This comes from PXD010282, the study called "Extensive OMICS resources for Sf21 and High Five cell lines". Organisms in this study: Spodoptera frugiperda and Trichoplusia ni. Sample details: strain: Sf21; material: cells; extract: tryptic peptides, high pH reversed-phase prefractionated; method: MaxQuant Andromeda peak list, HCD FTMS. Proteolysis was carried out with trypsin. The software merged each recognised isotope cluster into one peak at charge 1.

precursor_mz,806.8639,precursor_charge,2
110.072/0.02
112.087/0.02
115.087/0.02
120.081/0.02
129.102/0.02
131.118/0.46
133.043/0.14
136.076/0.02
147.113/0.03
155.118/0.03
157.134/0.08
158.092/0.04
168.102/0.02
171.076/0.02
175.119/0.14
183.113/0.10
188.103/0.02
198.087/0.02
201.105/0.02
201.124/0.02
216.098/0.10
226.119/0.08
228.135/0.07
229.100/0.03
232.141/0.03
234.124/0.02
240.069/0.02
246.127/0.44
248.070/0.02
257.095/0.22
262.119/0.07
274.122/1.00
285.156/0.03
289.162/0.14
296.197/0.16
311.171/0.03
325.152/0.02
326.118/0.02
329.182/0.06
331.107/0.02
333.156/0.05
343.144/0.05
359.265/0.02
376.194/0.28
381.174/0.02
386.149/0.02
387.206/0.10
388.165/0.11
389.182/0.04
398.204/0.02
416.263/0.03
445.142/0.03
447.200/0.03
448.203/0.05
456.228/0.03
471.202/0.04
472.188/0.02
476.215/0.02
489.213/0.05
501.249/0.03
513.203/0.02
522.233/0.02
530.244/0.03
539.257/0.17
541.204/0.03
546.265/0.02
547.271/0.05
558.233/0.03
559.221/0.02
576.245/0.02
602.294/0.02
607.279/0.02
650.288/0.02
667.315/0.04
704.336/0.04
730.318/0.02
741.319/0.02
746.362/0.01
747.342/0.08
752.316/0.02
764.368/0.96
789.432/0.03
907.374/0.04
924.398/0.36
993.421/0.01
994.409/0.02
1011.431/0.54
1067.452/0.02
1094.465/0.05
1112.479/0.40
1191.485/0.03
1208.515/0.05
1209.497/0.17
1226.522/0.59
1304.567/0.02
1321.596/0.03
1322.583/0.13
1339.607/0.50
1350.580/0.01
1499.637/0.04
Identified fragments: nothing assigned
Rank 1: unidentified